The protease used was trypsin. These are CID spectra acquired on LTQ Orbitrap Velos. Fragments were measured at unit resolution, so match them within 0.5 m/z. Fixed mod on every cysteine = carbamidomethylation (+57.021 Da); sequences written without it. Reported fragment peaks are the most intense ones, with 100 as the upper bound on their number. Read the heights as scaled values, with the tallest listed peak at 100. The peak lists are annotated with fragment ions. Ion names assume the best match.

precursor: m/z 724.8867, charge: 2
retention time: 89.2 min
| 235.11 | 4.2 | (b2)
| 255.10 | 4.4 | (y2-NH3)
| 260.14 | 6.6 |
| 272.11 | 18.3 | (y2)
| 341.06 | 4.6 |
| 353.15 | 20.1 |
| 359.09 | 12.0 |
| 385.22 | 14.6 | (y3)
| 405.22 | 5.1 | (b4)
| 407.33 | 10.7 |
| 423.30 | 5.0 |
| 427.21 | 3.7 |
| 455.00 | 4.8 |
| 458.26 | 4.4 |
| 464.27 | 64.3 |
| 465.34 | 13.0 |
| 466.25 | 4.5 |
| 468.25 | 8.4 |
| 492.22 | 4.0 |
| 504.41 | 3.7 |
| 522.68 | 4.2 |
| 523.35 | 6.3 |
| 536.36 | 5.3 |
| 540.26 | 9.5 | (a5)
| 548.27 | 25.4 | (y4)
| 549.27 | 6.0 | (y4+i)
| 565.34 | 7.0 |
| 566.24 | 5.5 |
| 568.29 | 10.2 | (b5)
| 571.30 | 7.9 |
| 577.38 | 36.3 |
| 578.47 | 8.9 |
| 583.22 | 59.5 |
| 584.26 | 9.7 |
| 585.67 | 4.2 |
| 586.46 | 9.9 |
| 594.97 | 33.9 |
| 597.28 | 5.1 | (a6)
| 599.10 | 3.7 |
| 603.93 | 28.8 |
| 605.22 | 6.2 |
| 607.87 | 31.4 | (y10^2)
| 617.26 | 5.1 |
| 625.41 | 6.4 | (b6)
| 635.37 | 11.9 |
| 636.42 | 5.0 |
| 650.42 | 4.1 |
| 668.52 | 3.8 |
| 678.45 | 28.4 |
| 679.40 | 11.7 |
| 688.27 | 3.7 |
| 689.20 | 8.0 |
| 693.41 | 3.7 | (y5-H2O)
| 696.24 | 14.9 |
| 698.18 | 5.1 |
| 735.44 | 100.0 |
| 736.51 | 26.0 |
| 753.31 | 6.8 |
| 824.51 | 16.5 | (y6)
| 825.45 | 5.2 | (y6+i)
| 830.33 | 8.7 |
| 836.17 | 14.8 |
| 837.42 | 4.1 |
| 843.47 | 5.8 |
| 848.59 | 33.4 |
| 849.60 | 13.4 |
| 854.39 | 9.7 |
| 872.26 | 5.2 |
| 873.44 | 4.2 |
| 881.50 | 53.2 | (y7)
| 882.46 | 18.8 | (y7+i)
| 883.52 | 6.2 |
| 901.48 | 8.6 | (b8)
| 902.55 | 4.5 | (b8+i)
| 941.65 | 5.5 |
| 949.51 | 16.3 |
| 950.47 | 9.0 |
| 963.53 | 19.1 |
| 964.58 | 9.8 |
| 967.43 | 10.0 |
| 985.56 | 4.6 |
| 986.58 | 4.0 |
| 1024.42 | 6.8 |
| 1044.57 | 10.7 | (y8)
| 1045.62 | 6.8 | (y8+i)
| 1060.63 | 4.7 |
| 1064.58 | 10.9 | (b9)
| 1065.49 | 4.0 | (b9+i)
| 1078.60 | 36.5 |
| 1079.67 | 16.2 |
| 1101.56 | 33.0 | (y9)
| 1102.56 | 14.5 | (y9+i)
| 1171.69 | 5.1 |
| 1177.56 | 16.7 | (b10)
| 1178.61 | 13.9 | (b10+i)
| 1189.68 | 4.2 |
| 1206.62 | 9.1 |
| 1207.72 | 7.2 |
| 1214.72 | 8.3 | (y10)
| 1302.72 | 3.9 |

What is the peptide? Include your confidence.
AYLGYGLYYIPR
Probability: 90%

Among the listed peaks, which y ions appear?
y2, y3, y4, y6, y7, y8, y9 and y10.

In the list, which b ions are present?
b2, b4, b5, b6, b8, b9 and b10.